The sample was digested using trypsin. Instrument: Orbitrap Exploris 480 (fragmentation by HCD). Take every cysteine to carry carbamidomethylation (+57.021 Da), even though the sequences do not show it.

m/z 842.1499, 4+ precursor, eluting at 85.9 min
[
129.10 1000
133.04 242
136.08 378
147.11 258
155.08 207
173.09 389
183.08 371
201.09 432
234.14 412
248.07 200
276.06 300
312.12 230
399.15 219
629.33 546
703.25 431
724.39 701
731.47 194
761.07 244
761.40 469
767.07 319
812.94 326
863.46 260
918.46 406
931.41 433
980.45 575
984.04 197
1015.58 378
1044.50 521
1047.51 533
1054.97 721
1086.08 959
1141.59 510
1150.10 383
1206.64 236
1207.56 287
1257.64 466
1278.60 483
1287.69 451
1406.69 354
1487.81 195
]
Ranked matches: {"YARFDFMLYAKPCCAVDPIENEEDRKK": "fairly high"}
Elemental formula: C148H225N39O45S3 | Monoisotopic mass: 3364.5679 Da | Mass error: +0.8 ppm | Matched intensity: 47% | Order taken from the database: Y1-M7, P12-D17, P18-I19, N21-K26
Peak annotations:
129.10,y1-H2O
133.04,immonium C(cam)
136.08,immonium Y
147.11,y1
629.33,y10(2+)
703.25,internal PCCAVD
918.46,y7
931.41,b7
980.45,y16(2+)
1044.50,b8
1047.51,y8
1054.97,b17(2+)
1207.56,b9
1257.64,y10
1278.60,b10
1406.69,b11